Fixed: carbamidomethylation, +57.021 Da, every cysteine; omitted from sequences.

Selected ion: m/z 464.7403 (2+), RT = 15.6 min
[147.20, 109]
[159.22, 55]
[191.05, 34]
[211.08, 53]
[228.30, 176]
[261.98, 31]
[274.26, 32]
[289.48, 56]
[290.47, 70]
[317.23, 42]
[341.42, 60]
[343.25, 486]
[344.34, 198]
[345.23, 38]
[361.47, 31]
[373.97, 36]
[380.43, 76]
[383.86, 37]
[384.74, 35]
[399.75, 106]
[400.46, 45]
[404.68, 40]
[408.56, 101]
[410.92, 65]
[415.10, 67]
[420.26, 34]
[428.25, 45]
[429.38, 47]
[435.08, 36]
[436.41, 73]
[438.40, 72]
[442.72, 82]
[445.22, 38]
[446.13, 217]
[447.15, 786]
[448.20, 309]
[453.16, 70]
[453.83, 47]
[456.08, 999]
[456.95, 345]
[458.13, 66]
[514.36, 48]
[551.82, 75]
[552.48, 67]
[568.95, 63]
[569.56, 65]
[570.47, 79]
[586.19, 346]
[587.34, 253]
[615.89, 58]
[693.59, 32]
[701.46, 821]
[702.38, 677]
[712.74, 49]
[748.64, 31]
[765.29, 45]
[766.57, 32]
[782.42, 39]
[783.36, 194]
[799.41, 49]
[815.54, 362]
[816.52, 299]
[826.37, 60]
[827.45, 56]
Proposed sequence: INDQDPVK
Confidence in the match: high
Molecular formula: C39H65N11O15
Backbone bonds with an ion: 3 of 7
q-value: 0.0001
Order not shown by the fragments: D3-V7
What each peak is: y1 (147.20), y6 (701.46), y7 (815.54), y7^2 (408.56), b2 (228.30), b7 (782.42), b2-NH3 (211.08), b3 or y3 (343.25), b5 or y5 (586.19), p-H2O^2 (456.08)

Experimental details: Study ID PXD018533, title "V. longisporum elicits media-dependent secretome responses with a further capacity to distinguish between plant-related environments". Source organism: Verticillium longisporum. Supernatant proteins precipitated with TCA/acetone, separated by 12% SDS-PAGE, lanes cut into ten slices, in-gel trypsin digestion; C18 PepMap nano-LC with LTQ Velos Pro MS/MS; Proteome Discoverer Sequest/Mascot search, spectral counting. Proteins were proteolysed with trypsin. Recorded with CID fragmentation (instrument: LTQ Orbitrap Velos). MS2 resolution: low (0.5 m/z tolerance).